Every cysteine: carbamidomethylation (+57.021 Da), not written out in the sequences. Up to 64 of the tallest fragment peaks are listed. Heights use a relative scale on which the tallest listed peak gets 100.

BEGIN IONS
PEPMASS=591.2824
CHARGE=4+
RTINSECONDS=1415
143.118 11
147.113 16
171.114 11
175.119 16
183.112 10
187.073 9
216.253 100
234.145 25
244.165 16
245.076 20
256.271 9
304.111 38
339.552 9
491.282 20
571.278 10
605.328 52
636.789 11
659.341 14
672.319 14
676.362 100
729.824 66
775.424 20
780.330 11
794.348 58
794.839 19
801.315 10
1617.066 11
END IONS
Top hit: RQAQQERDEMADEVANGSLSK - secure, 99%
Modified residues: none; Formula: C93H156N32O38S; Mass error: +1.1 ppm; Cleavages seen: 10 of 20; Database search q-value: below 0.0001; Organism: Bos taurus; Precursor neutral mass: 2361.100 Da; Stretches of unproven order: R1-E9, G17-L19
Fragment assignments:
| m/z | ion |
|---|---|
| 143.118 | int. VA-CO |
| 147.113 | y1+ |
| 171.114 | int. VA |
| 187.073 | int. AD |
| 234.145 | y2+ |
| 245.076 | int. DE |
| 491.282 | y5+ |
| 571.278 | b9++ |
| 605.328 | y6+ |
| 636.789 | b10++ |
| 659.341 | y7-NH3+ |
| 672.319 | b11++ |
| 676.362 | y7+ |
| 729.824 | b12++ |
| 775.424 | y8+ |
| 794.348 | b13++ |

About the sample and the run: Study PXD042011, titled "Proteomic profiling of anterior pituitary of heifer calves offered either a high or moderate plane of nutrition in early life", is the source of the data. This sample is of Bos taurus origin. Conditions of this sample: material: anterior pituitary; time: 21 weeks of age. The protease used was trypsin. Instrument: Q Exactive HF, HCD.